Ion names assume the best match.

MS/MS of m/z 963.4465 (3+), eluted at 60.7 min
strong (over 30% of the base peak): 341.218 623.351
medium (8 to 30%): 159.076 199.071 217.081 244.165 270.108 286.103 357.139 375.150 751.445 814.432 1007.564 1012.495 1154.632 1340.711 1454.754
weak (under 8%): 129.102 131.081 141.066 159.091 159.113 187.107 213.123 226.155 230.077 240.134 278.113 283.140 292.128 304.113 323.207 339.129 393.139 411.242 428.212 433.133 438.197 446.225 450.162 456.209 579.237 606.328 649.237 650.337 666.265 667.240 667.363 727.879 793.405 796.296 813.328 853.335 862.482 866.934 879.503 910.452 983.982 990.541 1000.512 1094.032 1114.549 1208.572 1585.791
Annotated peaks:
244.165 y2 +PK
341.218 y3 +P
623.351 y6 +PGQ
751.445 y7 +K
879.503 y8 +Q
1007.564 y9 +Q
159.076 b2 +AS
129.102 y1-H2O
226.155 y2-H2O
323.207 y3-H2O
606.328 y6-NH3
862.482 y8-NH3
990.541 y9-NH3
141.066 b2-H2O
270.108 b3-NH3
357.139 b4-NH3
456.209 b5-NH3
131.081 a2
159.113 int SV-CO
187.107 int SV
283.140 int PGQ
292.128 int YQ
159.091 imm(W)
ID: ASQSVSTSSYSYM(+15.99)HWYQQKPGQPPK, 0.90
Molecular formula: C128H186N34O41S
Theoretical neutral mass: 2887.3235 Da
Share of listed intensity explained: 58%
Backbone bonds with an ion: 7 of 24
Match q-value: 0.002
From protein: Immunoglobulin kappa variable 3-7 (Igkv3-7, A0A0G2JE31)
Position in protein: 45-69
Species: Mus musculus
Precursor neutral mass: 2887.318 Da
Residues the ladder does not order: A1-S2, Q3-Y16, P20-Q22, P24-K25

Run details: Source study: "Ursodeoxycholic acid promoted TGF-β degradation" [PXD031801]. Biological source: Mus musculus. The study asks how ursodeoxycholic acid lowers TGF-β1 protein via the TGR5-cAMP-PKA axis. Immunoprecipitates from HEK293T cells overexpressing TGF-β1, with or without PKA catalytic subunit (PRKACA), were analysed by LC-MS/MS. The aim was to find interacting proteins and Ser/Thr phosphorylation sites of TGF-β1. Enzyme used for proteolysis: trypsin. Setup: Orbitrap Fusion Lumos, HCD.